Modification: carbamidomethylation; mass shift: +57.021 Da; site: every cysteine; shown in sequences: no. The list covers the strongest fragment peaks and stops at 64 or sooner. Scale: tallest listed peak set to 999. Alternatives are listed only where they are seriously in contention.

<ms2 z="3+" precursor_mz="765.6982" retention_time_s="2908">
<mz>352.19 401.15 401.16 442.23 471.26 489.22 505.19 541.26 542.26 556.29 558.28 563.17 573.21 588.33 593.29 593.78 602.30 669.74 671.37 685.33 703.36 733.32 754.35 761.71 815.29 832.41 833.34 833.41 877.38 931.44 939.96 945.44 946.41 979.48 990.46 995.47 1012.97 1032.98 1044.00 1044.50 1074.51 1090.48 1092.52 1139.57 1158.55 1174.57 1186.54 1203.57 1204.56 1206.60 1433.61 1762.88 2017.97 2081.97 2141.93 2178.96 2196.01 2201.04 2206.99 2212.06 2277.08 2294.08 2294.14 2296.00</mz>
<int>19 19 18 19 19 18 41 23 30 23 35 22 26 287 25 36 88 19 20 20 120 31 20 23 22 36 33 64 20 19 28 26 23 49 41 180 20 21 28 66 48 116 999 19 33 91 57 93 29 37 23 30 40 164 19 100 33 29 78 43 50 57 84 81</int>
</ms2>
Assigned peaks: 352.19 = y7^2, 401.15 = b4-17, 442.23 = internal-PSGSI, 471.26 = internal-KDNL, 505.19 = internal-PYED, 588.33 = y6, 593.29 = b11-18^2, 703.36 = y7, 733.32 = b7, 832.41 = y8, 946.41 = b17^2, 995.47 = y9, 1012.97 = y18^2, 1032.98 = y19-17^2, 1074.51 = y10-18, 1090.48 = b10, 1092.52 = y10, 1139.57 = b11-64, 1186.54 = b11-17, 1203.57 = b11, 1762.88 = y16, 2017.97 = y19-64, 2081.97 = y19, 2178.96 = y20-17, 2196.01 = y20
Ranking: {"VNGM[+15.9949]DISKDNLPYEDPSGSIK": 0.99}
Mods: oxidation on M4 | Bonds covered: 12 of 20 | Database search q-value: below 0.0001 | Order taken from the database: M4-D5, I6-S7, K8-N10, P16-S17, G18-K21

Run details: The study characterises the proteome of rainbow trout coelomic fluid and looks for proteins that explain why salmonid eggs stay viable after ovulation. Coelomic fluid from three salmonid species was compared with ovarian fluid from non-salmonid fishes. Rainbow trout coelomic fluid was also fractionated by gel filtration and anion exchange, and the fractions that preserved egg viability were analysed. The proteins had been digested by trypsin. MS instrument: timsTOF Pro.